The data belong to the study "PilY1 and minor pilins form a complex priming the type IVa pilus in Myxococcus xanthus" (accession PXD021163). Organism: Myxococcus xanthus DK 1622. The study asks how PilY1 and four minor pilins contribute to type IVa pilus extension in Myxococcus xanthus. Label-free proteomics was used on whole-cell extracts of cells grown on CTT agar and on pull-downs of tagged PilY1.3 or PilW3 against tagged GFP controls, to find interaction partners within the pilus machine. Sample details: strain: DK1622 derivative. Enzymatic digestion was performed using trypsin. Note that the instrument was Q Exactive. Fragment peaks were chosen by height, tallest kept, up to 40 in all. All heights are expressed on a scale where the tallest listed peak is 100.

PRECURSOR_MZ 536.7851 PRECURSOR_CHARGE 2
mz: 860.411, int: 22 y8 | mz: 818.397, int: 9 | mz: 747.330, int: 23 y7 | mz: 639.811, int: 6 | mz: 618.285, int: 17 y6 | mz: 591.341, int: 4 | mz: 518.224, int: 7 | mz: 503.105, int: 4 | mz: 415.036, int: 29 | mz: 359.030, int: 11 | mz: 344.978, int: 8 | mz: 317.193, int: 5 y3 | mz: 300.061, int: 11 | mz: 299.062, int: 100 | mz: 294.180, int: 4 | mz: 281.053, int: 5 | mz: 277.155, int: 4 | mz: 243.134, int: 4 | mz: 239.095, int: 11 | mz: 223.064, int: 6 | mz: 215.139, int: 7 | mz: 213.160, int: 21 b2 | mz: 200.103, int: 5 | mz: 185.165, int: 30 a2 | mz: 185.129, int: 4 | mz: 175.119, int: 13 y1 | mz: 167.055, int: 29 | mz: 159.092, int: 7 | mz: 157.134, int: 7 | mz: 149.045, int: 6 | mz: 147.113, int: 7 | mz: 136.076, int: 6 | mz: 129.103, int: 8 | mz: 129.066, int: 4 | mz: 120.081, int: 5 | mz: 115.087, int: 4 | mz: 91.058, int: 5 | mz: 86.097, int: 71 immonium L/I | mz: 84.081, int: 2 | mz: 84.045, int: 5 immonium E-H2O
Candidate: VLIEGEDAAR
Posterior probability: 99%
Modified residues: none
Error: -0.4 ppm
Matched intensity: 39%
Bond coverage: 5 of 9
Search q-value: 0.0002
From protein: Phosphoglucosamine mutase (glmM, Q1D498)
Location: 431-440
Measured neutral mass: 1071.556 Da